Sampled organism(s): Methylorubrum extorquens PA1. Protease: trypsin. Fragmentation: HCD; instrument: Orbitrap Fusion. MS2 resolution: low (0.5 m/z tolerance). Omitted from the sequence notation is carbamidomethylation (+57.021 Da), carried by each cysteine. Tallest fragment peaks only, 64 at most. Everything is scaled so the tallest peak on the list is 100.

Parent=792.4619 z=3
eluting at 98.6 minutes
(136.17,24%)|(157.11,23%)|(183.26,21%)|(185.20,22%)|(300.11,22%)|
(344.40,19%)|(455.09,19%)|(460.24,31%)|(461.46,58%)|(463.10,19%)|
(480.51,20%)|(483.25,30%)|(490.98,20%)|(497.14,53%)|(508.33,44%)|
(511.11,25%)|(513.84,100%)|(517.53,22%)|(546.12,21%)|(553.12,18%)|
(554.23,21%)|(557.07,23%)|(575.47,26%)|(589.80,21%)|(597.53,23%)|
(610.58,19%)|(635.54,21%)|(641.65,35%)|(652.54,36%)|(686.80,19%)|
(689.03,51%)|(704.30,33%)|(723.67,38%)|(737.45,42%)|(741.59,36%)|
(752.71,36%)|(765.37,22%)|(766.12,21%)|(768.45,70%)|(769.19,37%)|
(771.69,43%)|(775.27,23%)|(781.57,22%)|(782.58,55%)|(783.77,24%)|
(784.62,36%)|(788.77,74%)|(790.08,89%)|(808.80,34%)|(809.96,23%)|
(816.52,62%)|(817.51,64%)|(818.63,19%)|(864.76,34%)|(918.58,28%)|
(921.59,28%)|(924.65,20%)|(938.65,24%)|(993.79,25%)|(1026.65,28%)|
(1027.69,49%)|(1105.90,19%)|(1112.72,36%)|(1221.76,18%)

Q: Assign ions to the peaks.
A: 157.11 a2 or y1-18; 185.20 b2; 460.24 y4; 461.46 b9^2+; 497.14 b10^2+; 513.84 y10^2+; 575.47 y5; 769.19 y22^3+; 784.62 y15^2+; 808.80 b16^2+ or b8; 816.52 y8; 921.59 b9; 1026.65 y10; 1105.90 b11

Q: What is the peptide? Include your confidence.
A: ALVSRPALLALDEPLGALDALTR, probability 0.98

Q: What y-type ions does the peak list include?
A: y4, y5, y8, y10, y15 and y22.

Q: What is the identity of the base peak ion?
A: Assignment for m/z 513.84: y10^2+, i.e. the last 10 residues (PLGALDALTR), charge 2+.

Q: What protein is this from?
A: ATP-binding cassette domain-containing protein (KEC54_18735, A0AAX3WAJ1), residues 163 to 185; number of other genes with the same peptide: 1.